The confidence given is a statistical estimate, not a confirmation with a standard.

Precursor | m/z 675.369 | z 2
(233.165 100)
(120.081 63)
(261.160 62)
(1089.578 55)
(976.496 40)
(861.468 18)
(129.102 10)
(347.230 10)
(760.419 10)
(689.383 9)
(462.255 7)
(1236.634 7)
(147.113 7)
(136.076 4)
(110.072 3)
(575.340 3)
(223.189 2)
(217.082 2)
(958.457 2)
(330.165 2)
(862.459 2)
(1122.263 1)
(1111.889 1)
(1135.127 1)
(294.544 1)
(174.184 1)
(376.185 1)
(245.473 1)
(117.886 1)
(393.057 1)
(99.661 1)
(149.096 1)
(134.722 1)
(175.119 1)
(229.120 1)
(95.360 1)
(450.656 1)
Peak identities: y1 = 147.113, y3 = 347.230, y4 = 462.255, y5 = 575.340, y6 = 689.383, y7 = 760.419, y8 = 861.468, y9 = 976.496, y10 = 1089.578, b2 = 261.160, y1-H2O = 129.102, a2 = 233.165, internal DT = 217.082, internal LD = 229.120, internal LDT = 330.165, internal FLD = 376.185, Imm-F = 120.081
Likeliest peptide: IFLDTANLDSIK (99%)
Molecular formula: C61H100N14O20
Calculated mass: 1348.7238 Da
Source protein: Probable transaldolase (tal, A0A060HKM8)
Protein positions: 3-14
Observed mass: 1348.723 Da

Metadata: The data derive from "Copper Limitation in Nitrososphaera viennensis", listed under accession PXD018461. Taxonomy: Nitrososphaera viennensis EN76. Sample conditions: strain: EN76; material: cells; treatment: copper limitation (TETA chelator); time: 13 days; extract: TRIzol protein extract. Protein cleavage by trypsin. Acquisition instrument: Q Exactive Plus. Fragment m/z values are singly charged equivalents where a charge could be assigned, and as recorded otherwise.